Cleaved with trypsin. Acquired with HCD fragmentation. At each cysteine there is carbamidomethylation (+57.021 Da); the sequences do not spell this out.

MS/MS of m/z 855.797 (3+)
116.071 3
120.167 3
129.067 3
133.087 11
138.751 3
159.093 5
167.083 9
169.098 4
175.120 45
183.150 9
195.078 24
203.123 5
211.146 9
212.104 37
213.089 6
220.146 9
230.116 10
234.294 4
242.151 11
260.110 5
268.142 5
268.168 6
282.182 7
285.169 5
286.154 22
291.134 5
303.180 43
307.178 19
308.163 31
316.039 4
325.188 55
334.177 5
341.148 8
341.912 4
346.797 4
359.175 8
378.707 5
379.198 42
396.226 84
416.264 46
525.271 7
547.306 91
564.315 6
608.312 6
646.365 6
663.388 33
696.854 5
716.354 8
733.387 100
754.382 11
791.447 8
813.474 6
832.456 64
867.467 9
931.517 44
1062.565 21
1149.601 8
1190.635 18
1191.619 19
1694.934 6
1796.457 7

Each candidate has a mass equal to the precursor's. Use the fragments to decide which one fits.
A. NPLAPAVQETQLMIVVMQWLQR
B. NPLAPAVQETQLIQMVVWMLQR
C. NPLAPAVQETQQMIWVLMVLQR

NPLAPAVQETQLIQMVVWMLQR, candidate B.

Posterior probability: 99%
Annotation: y1 = 175.120, y2 = 303.180, y3 = 416.264, y4 = 547.306, y5 = 733.387, y6 = 832.456, y7 = 931.517, y8 = 1062.565, y9 = 1190.635, b2 = 212.104, b3 = 325.188, b4 = 396.226, b6 = 564.315, b7 = 663.388, b8 = 791.447, b11 = 1149.601, y2-H2O = 285.169, y2-NH3 = 286.154, y5-NH3 = 716.354, b2-NH3 = 195.078, b3-H2O = 307.178, b3-NH3 = 308.163, b4-NH3 = 379.198, b7-NH3 = 646.365, int(AP) = 169.098, int(PL-CO) = 183.150, int(PL) = 211.146, int(TQ) = 230.116, int(QL) = 242.151, int(QM) = 260.110, int(PAV) = 268.168, int(PLA) = 282.182, int(QMV) = 359.175, int(PAVQE) = 525.271, immonium W = 159.093